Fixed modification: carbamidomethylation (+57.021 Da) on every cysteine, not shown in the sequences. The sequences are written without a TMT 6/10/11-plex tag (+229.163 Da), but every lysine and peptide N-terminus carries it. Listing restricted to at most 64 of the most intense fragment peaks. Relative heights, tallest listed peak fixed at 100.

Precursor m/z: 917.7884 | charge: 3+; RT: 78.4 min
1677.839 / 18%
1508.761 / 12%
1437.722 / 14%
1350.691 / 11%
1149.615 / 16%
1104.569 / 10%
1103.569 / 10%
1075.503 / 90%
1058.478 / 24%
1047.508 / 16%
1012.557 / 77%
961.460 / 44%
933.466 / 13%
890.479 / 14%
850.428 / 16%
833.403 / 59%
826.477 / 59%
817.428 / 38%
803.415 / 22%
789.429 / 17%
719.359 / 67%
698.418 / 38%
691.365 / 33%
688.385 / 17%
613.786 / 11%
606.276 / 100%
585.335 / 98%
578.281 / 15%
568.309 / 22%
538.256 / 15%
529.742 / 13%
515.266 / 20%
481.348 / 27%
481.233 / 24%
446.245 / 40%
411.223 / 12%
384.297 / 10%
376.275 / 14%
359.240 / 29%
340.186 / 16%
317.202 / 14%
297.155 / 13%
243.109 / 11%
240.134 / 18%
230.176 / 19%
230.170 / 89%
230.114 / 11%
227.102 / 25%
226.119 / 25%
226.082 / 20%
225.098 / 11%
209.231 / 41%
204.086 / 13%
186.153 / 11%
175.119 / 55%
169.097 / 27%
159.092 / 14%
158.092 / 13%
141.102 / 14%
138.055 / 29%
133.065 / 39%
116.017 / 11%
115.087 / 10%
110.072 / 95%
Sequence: SECINQNPAASSNHWQIPELAR (99%)
Modified residues: only the fixed ones | Elemental formula: C114[13C]4H184N35[15N]O38S | Calculated mass: 2750.3398 Da | Precursor mass error: +1.3 ppm | Share of listed intensity explained: 71% | Bonds covered: 17 of 21 | Protein: Dual specificity protein kinase TTK (TTK, P33981) | Location: 393-414 | Species: Homo sapiens | Observed mass: 2750.343 Da | Order not fixed by the main ion series: P8-A9, S12-N13, P18-E19, L20-A21
Annotated peaks:
| m/z | ion |
|---|---|
| 175.12 | y(1) |
| 359.24 | y(3) |
| 585.34 | y(5) |
| 698.42 | y(6) |
| 826.48 | y(7) |
| 1012.56 | y(8) |
| 1149.62 | y(9) |
| 1350.69 | y(11) |
| 1437.72 | y(12) |
| 1508.76 | y(13) |
| 317.20 | b(1) |
| 446.25 | b(2) |
| 606.28 | b(3) |
| 719.36 | b(4) |
| 833.40 | b(5) |
| 961.46 | b(6) |
| 1075.50 | b(7) |
| 158.09 | y(1)-NH3 |
| 568.31 | y(5)-NH3 |
| 1058.48 | b(7)-NH3 |
| 578.28 | a(3) |
| 691.37 | a(4) |
| 933.47 | a(6) |
| 1047.51 | a(7) |
| 141.10 | int(PA-CO) |
| 169.10 | int(PA) |
| 227.10 | int(PE) |
| 230.11 | int(AAS) |
| 240.13 | int(PAA) |
| 243.11 | int(NQ) |
| 340.19 | int(IPE) |
| 411.22 | int(PELA) |
| 110.07 | imm(H) |
| 159.09 | imm(W) |
| 230.17 | cleaved tag |

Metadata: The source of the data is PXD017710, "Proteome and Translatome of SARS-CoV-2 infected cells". Biological source: Homo sapiens. Recorded for this sample: run type: fraction series; material: cells; fraction: 7. The protein sample was treated with trypsin for digestion. How were the spectra acquired? On Q Exactive HF, using HCD.